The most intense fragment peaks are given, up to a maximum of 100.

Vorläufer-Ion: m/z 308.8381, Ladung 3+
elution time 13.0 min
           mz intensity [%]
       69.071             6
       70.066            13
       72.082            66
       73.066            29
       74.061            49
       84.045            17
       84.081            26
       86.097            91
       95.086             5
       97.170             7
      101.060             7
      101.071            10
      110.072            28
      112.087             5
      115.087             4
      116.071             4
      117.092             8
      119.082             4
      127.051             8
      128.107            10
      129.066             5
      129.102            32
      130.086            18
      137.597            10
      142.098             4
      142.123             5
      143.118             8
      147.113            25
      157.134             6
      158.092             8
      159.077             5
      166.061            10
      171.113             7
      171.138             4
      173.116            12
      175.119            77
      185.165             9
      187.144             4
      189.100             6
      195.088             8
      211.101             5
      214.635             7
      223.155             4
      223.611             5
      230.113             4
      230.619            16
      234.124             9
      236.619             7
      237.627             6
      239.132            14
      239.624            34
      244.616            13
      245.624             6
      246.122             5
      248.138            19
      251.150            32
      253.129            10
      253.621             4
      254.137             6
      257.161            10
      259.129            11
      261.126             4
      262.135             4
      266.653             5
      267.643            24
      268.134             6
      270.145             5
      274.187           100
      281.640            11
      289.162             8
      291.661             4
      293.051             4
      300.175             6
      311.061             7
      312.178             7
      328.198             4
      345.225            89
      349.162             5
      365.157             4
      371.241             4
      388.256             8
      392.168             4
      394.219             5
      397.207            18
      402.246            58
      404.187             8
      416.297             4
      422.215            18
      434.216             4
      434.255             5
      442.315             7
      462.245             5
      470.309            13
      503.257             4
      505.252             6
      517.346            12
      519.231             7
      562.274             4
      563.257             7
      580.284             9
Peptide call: IHGNTGAVR - 0.99
Modified residues: none
Elemental formula: C38H65N15O12
Theoretical neutral mass: 923.4937 Da
Intensity explained: 56%
Taxon: Drosophila melanogaster
Neutral mass: 923.492 Da
Order taken from the database: I1-H2, G3-N4
Marked peaks: 175.12 is y1 | 274.19 is y2 | 137.60 is y2²⁺ | 345.23 is y3 | 173.12 is y3²⁺ | 402.25 is y4 | 251.15 is b2 | 422.22 is b4 | 262.14 is b5²⁺ | 580.28 is b6 | 158.09 is y1-NH3 | 257.16 is y2-NH3 | 328.20 is y3-NH3 | 397.21 is y8-H2O²⁺ | 505.25 is b5-H2O | 253.13 is b5-H2O²⁺ | 253.62 is b5-NH3²⁺ | 562.27 is b6-H2O | 563.26 is b6-NH3 | 281.64 is b6-H2O²⁺ | 223.16 is a2 | 394.22 is a4 | 101.07 is int(GA-CO) | 129.07 is int(GA) | 143.12 is int(AV-CO) | 159.08 is int(TG) | 171.11 is int(AV) | 195.09 is int(HG) | 230.11 is int(TGA) | 72.08 is Imm-V | 74.06 is Imm-T | 86.10 is Imm-L/I | 110.07 is Imm-H | 112.09 is Imm-R-NH3

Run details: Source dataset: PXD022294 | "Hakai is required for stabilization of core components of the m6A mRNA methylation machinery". Sample species: Drosophila melanogaster. The sample: strain: S2R+; material: cells; genotype: control knockdown (lacZ dsRNA). For digestion, trypsin was used. Instrument: Q Exactive Plus; fragmentation: HCD.